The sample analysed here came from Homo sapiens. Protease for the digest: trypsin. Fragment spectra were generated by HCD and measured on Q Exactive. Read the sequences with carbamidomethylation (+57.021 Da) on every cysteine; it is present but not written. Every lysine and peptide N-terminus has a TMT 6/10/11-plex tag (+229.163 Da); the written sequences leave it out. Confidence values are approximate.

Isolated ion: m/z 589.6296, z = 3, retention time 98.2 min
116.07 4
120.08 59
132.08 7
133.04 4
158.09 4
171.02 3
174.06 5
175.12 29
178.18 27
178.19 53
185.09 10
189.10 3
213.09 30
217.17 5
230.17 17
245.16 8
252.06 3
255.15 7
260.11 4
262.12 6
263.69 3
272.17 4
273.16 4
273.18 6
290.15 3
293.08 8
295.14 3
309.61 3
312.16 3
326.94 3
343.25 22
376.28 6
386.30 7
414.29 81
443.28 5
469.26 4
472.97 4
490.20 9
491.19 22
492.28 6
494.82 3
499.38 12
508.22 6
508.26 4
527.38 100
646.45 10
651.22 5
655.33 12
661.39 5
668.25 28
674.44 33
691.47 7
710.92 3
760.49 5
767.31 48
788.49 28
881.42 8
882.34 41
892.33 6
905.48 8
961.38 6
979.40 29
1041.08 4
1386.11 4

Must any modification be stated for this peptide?
Yes. The peptide carries the following: dioxidation on W10.

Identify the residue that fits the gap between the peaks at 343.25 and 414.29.
Difference 71.04, in line with alanine (A) (residue mass 71.04).

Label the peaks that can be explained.
b3 527.38; b2 414.29; Imm-F 120.08; y5 767.31; y6 882.34; b4 674.44; int(PD) 213.09; y7 979.40; y1 175.12; b5 788.49; y4 668.25; b1 343.25; y3-NH3 491.19; intact tag 230.17; a3 499.38; a4 646.45; int(PD-CO) 185.09; y7++ 490.20; a2 386.30; int(FN) 262.12; y3 508.22; y7-H2O 961.38; y4-NH3 651.22; a5 760.49; Imm-C(cam) 133.04; y1-NH3 158.09; int(VC) 260.11; int(PDV) 312.16; y2 290.15

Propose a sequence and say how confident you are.
LALFNPDVCW[Dioxidation]DR 90%

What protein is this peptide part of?
Cytochrome c oxidase subunit NDUFA4 (NDUFA4, O00483), residues 36 to 47.

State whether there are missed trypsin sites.
Zero missed sites.

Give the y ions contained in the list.
y1, y2, y3, y4, y5, y6 and y7.